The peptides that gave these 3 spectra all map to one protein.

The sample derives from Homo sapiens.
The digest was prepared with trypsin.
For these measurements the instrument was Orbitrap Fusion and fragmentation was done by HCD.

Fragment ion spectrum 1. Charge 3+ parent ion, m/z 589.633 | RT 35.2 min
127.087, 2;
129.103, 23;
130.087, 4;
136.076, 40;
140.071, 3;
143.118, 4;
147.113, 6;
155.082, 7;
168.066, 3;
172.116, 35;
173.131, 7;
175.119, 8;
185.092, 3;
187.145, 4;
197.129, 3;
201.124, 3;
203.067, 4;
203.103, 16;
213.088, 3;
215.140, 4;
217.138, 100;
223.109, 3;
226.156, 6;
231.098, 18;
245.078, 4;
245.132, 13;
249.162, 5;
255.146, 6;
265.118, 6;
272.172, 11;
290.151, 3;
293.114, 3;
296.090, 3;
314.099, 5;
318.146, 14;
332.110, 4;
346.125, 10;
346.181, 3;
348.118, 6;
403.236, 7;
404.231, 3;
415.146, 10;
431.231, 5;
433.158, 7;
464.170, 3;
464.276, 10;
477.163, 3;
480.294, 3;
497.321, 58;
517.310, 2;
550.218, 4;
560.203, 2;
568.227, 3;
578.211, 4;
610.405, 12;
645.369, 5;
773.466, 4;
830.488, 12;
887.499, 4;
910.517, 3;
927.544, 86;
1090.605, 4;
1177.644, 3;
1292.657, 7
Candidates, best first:
  MITEDSYPGYIPKPR	confident, 99%
Peaks accounted for: 127.087 = internal-PG-CO; 136.076 = immonium Y; 155.082 = internal-PG; 175.119 = y1; 187.145 = internal-IT-CO; 197.129 = internal-IT-H2O; 203.067 = internal-DS; 203.103 = internal-TE-CO; 213.088 = internal-TE-H2O; 215.140 = internal-IT; 217.138 = a2; 226.156 = internal-PK; 231.098 = internal-TE; 245.078 = internal-ED; 245.132 = b2; 249.162 = y4 2+; 255.146 = y2-NH3; 272.172 = y2; 314.099 = internal-EDS-H2O; 318.146 = internal-YPG; 332.110 = internal-EDS; 346.125 = internal-TED; 346.181 = b3; 431.231 = internal-PGYI; 433.158 = internal-TEDS; 464.276 = y8 2+; 480.294 = y4-NH3; 497.321 = y4; 610.405 = y5; 773.466 = y6; 830.488 = y7; 910.517 = y8-NH3; 927.544 = y8; 1090.605 = y9; 1177.644 = y10; 1292.657 = y11

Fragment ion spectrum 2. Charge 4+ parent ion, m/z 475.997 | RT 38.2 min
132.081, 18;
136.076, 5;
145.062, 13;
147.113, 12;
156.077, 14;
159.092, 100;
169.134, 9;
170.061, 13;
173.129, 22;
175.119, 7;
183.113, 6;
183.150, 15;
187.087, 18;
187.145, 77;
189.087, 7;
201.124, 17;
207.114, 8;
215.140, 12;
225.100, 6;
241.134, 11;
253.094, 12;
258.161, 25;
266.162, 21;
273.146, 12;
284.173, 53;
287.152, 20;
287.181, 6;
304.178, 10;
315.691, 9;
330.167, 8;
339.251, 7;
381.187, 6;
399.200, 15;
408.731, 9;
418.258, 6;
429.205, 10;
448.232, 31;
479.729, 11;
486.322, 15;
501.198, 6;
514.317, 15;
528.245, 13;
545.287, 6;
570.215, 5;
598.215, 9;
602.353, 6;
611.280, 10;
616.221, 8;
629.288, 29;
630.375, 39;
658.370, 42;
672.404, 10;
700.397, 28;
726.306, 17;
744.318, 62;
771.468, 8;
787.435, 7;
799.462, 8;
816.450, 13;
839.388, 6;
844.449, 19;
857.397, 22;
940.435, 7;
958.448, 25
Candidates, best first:
  GSFRPIWVTLDTEDHK	confident, 99%
Peaks accounted for: 145.062 = b2; 147.113 = y1; 159.092 = immonium W; 173.129 = internal-VT-CO; 183.113 = internal-VT-H2O; 187.145 = internal-TL-CO; 201.124 = internal-VT; 215.140 = internal-TL; 225.100 = internal-DH-CO; 253.094 = internal-DH; 266.162 = y2-H2O; 273.146 = b5 2+; 284.173 = y2; 304.178 = internal-FR; 330.167 = internal-TLD; 381.187 = y3-H2O; 399.200 = y3; 429.205 = y7 2+; 448.232 = b4; 479.729 = y8 2+; 514.317 = internal-FRPI; 528.245 = y4; 545.287 = b5; 611.280 = y5-H2O; 629.288 = y5; 630.375 = a6; 658.370 = b6; 726.306 = y6-H2O; 744.318 = y6; 816.450 = a7; 839.388 = y7-H2O; 844.449 = b7; 857.397 = y7; 940.435 = y8-H2O; 958.448 = y8

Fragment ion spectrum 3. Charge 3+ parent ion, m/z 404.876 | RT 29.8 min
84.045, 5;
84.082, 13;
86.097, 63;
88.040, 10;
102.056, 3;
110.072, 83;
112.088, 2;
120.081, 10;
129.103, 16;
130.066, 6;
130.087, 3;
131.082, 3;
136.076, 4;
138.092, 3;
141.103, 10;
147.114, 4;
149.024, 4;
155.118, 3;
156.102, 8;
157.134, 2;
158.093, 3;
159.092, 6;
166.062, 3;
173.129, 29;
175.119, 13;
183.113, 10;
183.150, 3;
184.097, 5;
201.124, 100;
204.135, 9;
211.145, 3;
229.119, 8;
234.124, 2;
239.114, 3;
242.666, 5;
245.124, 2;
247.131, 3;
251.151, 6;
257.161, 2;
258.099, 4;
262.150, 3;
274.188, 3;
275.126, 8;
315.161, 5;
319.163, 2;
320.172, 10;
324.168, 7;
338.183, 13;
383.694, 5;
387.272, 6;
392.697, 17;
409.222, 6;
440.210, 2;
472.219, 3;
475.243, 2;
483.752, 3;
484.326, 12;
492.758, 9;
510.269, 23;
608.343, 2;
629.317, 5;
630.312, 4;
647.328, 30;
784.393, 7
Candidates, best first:
  DLSIHHTFSR	confident, 99%
Peaks accounted for: 86.097 = immonium L/I; 88.040 = a1; 110.072 = immonium H; 112.088 = immonium R-NH3; 120.081 = immonium F; 158.093 = y1-NH3; 175.119 = y1; 201.124 = a2; 229.119 = b2; 239.114 = internal-HT; 245.124 = y2-NH3; 247.131 = internal-HH-CO; 251.151 = internal-IH; 262.150 = y2; 275.126 = internal-HH; 315.161 = y5-H2O 2+; 320.172 = internal-SIH-H2O; 324.168 = y5 2+; 338.183 = internal-SIH; 383.694 = y6-H2O 2+; 392.697 = y6 2+; 409.222 = y3; 475.243 = internal-SIHH; 483.752 = y8-H2O 2+; 492.758 = y8 2+; 510.269 = y4; 629.317 = y5-H2O; 647.328 = y5; 784.393 = y6

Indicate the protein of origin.
Cell migration-inducing and hyaluronan-binding protein (CEMIP, Q8WUJ3).

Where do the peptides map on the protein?
DLSIHHTFSR (579-588), MITEDSYPGYIPKPR (650-664), GSFRPIWVTLDTEDHK (1329-1344).

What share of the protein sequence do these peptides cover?
They account for 41 of the protein's 1361 residues (3%).